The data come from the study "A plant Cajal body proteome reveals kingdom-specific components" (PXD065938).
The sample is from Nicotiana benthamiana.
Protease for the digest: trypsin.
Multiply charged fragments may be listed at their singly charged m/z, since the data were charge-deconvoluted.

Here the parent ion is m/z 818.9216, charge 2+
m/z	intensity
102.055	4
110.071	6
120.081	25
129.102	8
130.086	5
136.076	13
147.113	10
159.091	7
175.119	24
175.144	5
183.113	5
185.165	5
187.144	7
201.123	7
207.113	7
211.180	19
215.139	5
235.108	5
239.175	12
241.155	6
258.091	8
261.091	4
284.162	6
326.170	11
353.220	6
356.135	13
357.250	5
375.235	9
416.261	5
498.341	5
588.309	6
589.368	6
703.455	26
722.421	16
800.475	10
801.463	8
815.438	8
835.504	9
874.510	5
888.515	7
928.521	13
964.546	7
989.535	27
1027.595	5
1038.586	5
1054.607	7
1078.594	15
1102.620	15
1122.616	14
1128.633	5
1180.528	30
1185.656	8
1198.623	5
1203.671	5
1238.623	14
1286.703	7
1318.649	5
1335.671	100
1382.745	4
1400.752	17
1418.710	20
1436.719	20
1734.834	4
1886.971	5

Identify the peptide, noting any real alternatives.
  LSTPC[Carbamidomethyl]NELSFLSIR - confident

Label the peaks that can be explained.
| m/z | ion |
|---|---|
| 102.055 | Imm-E |
| 120.081 | Imm-F |
| 175.119 | y1 |
| 183.113 | b2-H2O |
| 201.123 | b2 |
| 284.162 | b3-H2O |
| 375.235 | y3 |
| 722.421 | y6 |
| 835.504 | y7 |
| 964.546 | y8 |
| 1078.594 | y9 |
| 1238.623 | y10 |
| 1318.649 | y11-NH3 |
| 1335.671 | y11 |
| 1418.710 | y12-H2O |
| 1436.719 | y12 |

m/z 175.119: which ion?
It is y1 at m/z 175.119: the last residue (R), charge 1+.

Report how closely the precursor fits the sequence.
Theory gives m/z 818.9218; the error is then -0.2 ppm.

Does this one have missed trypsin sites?
Missed cleavages: none.

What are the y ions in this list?
y1, y3, y6, y7, y8, y9, y10, y11 and y12.